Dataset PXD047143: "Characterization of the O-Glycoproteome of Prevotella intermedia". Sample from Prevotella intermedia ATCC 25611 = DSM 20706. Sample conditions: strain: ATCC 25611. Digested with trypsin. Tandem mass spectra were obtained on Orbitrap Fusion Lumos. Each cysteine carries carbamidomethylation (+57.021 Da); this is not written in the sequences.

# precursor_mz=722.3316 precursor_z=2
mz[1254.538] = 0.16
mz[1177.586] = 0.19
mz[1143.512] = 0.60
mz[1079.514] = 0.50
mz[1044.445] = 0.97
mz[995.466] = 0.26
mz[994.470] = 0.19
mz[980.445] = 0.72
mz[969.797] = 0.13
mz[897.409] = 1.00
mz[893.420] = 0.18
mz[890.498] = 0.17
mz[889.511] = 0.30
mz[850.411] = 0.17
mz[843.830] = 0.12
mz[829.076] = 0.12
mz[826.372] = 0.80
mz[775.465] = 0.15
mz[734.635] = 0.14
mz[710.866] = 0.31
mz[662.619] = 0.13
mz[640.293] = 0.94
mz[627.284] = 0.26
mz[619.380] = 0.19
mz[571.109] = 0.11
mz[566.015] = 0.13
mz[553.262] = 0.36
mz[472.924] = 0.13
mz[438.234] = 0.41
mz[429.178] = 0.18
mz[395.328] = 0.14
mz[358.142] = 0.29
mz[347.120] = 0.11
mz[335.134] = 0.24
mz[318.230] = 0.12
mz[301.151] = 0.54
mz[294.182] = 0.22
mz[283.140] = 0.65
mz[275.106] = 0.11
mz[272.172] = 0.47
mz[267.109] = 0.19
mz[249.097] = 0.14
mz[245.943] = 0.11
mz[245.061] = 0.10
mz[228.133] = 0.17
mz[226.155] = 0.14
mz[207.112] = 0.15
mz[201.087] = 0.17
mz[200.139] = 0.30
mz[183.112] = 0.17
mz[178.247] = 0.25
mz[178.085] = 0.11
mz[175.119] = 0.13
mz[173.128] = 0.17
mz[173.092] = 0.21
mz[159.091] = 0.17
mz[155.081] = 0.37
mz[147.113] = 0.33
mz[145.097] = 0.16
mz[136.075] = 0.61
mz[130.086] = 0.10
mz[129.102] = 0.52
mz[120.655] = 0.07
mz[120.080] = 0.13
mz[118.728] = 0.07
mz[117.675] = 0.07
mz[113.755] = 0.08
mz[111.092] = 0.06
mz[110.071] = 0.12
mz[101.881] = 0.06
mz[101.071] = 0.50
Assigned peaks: 101.071 (immonium Q), 120.080 (immonium F), 129.102 (y1-H2O), 130.086 (y1-NH3), 145.097 (a2), 147.113 (y1), 155.081 (b2-H2O), 159.091 (immonium W), 173.092 (b2), 200.139 (internal QV-CO), 228.133 (internal QV), 283.140 (b3-H2O), 294.182 (y2), 301.151 (b3), 347.120 (internal SDGS), 438.234 (y4), 553.262 (y5), 627.284 (y11-H2O(2+)), 640.293 (y6), 826.372 (y7), 897.409 (y8), 980.445 (y9-CH4SO), 1044.445 (y9), 1079.514 (y10-CH4SO), 1143.512 (y10), 1254.538 (y11-NH3)
ID: ATQVM[Oxidation]AWSDGSFK
Posterior probability: 99%
Mods: oxidation on M5
Molecular formula: C63H94N16O21S
Monoisotopic mass: 1442.6500 Da
Cleavages seen: 10 of 12
Order taken from the database: A1-T2, G10-S11